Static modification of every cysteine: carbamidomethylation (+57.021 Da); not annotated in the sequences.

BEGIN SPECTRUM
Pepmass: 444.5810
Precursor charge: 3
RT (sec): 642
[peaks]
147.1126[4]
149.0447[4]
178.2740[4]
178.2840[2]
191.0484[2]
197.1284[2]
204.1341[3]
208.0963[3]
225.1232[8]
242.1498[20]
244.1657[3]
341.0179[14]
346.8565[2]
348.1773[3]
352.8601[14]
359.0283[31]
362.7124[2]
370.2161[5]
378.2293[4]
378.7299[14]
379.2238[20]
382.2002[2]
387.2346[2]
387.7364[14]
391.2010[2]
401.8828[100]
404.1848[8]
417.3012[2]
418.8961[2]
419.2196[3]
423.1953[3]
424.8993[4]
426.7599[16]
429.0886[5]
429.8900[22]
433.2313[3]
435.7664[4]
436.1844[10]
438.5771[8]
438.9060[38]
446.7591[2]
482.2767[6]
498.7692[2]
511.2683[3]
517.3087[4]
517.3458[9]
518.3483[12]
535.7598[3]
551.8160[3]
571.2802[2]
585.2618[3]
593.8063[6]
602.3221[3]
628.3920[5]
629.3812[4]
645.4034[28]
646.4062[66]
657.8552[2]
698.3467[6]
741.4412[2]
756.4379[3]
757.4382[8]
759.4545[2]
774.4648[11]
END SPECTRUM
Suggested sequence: [-17.0265]-QTRAGQRTRFK, probable, 90%
Chemical formula: C56H94N22O16; Precursor mass error: -0.5 ppm; Bonds covered: 4 of 10; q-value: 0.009; Order taken from the database: Q1-R3, G5-R7, T8-F10
Peaks accounted for: 147.1126 [y1+], 382.2002 [b7-H2O++], 391.2010 [b7++], 423.1953 [b4-NH3+], 438.5771 [parent-H2O+++], 438.9060 [parent-NH3+++], 446.7591 [y7++], 482.2767 [y8++], 511.2683 [b9-NH3++], 551.8160 [y9-NH3++]

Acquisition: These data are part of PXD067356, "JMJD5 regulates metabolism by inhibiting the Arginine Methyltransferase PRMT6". Species listed for the study: Homo sapiens and Mus musculus. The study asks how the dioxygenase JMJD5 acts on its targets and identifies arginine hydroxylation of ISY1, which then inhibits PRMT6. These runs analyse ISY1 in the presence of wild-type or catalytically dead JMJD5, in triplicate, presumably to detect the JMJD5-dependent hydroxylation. Conditions of this sample: genotype: JMJD5 catalytically dead mutant. The peptides result from digestion with trypsin. Recorded with HCD fragmentation (instrument: Orbitrap Fusion Lumos).